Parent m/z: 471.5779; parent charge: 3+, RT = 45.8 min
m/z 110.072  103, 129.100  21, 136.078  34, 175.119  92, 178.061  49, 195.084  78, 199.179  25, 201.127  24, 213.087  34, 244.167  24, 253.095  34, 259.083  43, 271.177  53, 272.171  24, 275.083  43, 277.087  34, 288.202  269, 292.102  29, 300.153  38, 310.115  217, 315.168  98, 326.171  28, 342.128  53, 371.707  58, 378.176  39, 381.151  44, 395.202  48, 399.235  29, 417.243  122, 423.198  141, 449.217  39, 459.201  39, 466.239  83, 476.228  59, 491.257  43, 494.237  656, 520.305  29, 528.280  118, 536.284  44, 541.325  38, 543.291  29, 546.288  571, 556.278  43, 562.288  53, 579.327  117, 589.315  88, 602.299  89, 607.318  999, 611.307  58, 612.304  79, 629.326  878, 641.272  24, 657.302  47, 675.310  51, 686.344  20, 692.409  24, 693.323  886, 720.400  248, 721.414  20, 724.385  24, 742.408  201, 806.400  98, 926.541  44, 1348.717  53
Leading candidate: GHDLALIM[+15.9949]EEIR (confidence 99%)
Theoretical neutral mass: 1411.7130 Da | Intensity explained: 81% | Bond coverage: 10 of 11 | Measured neutral mass: 1411.712 Da | Residues whose order the peaks leave open: G1-H2
Annotated peaks:
imm. H: 110.07
y1: 175.12
b2: 195.08
internal-HD: 253.10
y2-NH3: 271.18
y2: 288.20
b3-H2O: 292.10
internal-DLA: 300.15
b3: 310.12
a4: 395.20
y3-H2O: 399.24
y3: 417.24
b4: 423.20
a5: 466.24
b5-H2O: 476.23
b5: 494.24
y4-H2O: 528.28
y4: 546.29
a6: 579.33
b6-H2O: 589.32
b6: 607.32
y5-CH4SO: 629.33
y5-H2O: 675.31
a7: 692.41
y5: 693.32
b7: 720.40
y6-CH4SO: 742.41
y6: 806.40

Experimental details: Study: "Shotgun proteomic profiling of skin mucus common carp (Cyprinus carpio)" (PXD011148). The sample was prepared from Cyprinus carpio. The study examines how common carp skin mucus proteins change after exposure to the ciliate parasite Ichthyophthirius multifiliis. Fish were exposed by cohabitation with naturally infected gourami, and their skin mucus was sampled at 1 and 9 days post-exposure, alongside non-exposed controls (3 fish per group). Sample details: material: skin mucus; treatment: Ichthyophthirius multifiliis exposure by cohabitation; time: 9 days post-exposure; group: exposed 9 days. Proteins were proteolysed with trypsin. Acquisition instrument: TripleTOF 5600.